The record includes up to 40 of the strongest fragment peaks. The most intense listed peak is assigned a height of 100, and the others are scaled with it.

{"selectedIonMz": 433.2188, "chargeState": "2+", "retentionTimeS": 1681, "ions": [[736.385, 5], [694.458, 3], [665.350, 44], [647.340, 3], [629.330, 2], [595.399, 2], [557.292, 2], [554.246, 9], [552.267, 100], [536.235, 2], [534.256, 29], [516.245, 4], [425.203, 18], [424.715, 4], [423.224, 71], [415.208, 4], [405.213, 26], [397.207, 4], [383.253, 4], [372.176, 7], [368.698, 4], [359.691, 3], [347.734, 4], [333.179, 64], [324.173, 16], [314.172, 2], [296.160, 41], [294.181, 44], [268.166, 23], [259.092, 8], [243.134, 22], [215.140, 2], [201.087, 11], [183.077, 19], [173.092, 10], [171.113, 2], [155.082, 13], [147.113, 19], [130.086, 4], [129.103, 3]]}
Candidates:
  EALEEFK	high
Modifications: none; Chemical formula: C39H60N8O14; Error: +0.2 ppm; Share of listed intensity explained: 89%
Peaks accounted for: y4 at 552.27; y3 at 423.22; y5(2+) at 333.18; y2 at 294.18; y5 at 665.35; b3-H2O at 296.16; y4-H2O at 534.26; y3-H2O at 405.21; internal-LE at 243.13; y1 at 147.11; b2-H2O at 183.08; b4-H2O at 425.20; y5-H2O(2+) at 324.17; b2 at 201.09; a2 at 173.09; b5-H2O at 554.25; internal-EE at 259.09; internal-LEE at 372.18; y6 at 736.39; y6(2+) at 368.70; y1-NH3 at 130.09; y1-H2O at 129.10; y6-H2O(2+) at 359.69; y5-H2O at 647.34; b3 at 314.17; internal-LE-CO at 215.14

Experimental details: Sample details: run type: standard. MS/MS fragmentation: HCD. No biological sample was used; the peptides were synthesised.